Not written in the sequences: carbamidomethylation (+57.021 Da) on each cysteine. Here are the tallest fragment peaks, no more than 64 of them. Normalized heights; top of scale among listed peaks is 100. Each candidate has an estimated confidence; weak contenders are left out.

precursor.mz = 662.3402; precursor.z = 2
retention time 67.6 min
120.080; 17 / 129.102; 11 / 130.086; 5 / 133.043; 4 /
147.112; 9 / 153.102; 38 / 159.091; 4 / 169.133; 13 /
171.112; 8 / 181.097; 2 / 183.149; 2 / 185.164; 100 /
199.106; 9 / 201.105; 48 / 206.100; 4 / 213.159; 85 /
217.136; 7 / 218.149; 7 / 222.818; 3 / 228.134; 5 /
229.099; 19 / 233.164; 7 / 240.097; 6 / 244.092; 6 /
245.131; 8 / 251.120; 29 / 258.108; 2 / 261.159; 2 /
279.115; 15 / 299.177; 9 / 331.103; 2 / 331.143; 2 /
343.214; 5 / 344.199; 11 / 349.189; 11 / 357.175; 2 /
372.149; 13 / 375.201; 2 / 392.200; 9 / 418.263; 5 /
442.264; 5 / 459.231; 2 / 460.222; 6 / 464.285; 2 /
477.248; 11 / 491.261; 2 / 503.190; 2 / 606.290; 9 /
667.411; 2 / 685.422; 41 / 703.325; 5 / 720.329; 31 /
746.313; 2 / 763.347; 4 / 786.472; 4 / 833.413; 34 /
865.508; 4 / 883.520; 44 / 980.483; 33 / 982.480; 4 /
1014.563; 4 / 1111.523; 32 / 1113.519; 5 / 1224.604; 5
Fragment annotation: 120.080 = Imm-F, 129.102 = y1-18, 130.086 = y1-17, 147.112 = y1, 185.164 = a2, 213.159 = b2, 217.136 = LM-28 internal, 218.149 = y2, 228.134 = IN internal, 233.164 = FI-28 internal, 240.097 = EQ-18 internal, 244.092 = NE internal, 245.131 = LM internal, 251.120 = MF-28 internal, 258.108 = EQ internal, 261.159 = FI internal, 279.115 = MF internal, 331.143 = QMA internal, 344.199 = b3, 349.189 = y3, 357.175 = INE internal, 372.149 = NEQ internal, 375.201 = FIN internal, 392.200 = LMF internal, 460.222 = y4-17, 477.248 = y4, 491.261 = b4, 503.190 = NEQM internal, 606.290 = y5, 720.329 = y6, 833.413 = y7, 980.483 = y8, 1111.523 = y9, 1224.604 = y10
Peptide: VLMFINEQMAK (0.99)
PTMs: none
Formula: C59H98N14O16S2
Theoretical neutral mass: 1322.6727 Da
Mass error: -5.1 ppm
Bond coverage: 10 of 10
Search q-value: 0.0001
Observed mass: 1322.666 Da
Order taken from the database: none

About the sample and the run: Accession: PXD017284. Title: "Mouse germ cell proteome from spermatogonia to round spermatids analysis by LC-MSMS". This one is from Mus musculus. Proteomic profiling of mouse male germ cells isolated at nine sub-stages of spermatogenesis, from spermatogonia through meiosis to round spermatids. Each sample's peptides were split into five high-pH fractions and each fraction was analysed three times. Sample details: material: male germ cells; fraction: fraction 5. The protease here was trypsin. Instrument: Q Exactive HF, HCD.